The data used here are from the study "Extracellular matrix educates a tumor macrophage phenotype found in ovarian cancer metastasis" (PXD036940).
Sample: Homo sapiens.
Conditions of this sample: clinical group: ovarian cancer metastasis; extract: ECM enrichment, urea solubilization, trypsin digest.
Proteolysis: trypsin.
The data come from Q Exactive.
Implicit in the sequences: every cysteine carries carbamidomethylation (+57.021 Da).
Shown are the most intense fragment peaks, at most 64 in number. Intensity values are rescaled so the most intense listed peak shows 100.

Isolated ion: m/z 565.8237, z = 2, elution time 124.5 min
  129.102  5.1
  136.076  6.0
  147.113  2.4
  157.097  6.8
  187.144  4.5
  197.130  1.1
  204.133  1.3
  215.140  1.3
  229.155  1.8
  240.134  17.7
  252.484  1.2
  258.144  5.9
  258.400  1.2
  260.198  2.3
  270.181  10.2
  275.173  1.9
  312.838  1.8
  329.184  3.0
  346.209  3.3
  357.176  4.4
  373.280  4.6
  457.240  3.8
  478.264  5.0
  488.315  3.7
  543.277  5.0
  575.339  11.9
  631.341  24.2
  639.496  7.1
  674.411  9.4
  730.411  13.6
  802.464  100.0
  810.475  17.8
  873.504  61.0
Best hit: [Carbamyl]-TLAGAVSDLLK
Conf.: 0.85
Alternatives: none in contention
Mods: carbamylation on the N-terminus; Formula: C49H87N13O17; Theoretical neutral mass: 1129.6343 Da; Precursor mass error: -1.3 ppm; Explained intensity: 66%; Taxon: Homo sapiens
Peak labels:
| m/z | ion |
|---|---|
| 129.102 | y1-H2O |
| 147.113 | y1 |
| 240.134 | b2-H2O |
| 258.144 | b2 |
| 260.198 | y2 |
| 329.184 | b3 |
| 373.280 | y3 |
| 457.240 | b5 |
| 488.315 | y4 |
| 575.339 | y5 |
| 674.411 | y6 |
| 802.464 | y8 |
| 873.504 | y9 |